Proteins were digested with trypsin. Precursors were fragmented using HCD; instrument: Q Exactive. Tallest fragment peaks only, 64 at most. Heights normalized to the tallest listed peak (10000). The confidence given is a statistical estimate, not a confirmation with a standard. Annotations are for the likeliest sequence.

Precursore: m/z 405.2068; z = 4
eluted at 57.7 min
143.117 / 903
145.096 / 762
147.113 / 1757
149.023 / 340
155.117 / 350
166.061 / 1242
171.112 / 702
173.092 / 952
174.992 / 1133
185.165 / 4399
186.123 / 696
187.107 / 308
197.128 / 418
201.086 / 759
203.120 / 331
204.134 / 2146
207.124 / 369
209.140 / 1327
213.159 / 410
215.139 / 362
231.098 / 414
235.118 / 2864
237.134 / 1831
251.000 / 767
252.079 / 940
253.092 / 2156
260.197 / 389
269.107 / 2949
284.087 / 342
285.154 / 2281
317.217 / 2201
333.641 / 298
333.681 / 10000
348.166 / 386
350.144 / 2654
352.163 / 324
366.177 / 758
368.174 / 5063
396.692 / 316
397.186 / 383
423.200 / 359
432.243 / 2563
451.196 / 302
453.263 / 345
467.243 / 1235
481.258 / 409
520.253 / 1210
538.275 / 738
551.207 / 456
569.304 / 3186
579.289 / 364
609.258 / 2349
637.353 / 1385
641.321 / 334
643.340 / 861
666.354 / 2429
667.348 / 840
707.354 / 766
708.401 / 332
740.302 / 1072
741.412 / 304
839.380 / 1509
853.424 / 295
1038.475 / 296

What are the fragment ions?
m/z 147.113: y1 +K
m/z 204.134: y2 +G
m/z 317.217: y3 +I
m/z 432.243: y4 +D
m/z 569.304: y5 +H
m/z 285.154: y5^2
m/z 666.354: y6 +P
m/z 333.681: y6^2
m/z 1038.475: y10
m/z 213.159: b2 +IV
m/z 481.258: b4 +MH
m/z 186.123: y2-H2O
m/z 187.107: y2-NH3
m/z 185.165: a2
m/z 453.263: a4
m/z 143.117: internal VA-CO
m/z 171.112: internal VA
m/z 173.092: internal AE-CO
m/z 201.086: internal AE
m/z 207.124: internal PH-CO
m/z 209.140: internal HV-CO
m/z 235.118: internal PH
m/z 237.134: internal HV
m/z 253.092: internal HD
m/z 269.107: internal MH
m/z 350.144: internal DPH
m/z 366.177: internal HDI
m/z 368.174: internal VMH
m/z 423.200: internal HDIG
m/z 467.243: internal VMHV
m/z 520.253: internal PHDIG

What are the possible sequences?
IVMHVAEGDPHDIGK
How sure: 99%

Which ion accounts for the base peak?
The peak at m/z 333.681 belongs to y6^2, i.e. the last 6 residues (PHDIGK), charge 2+.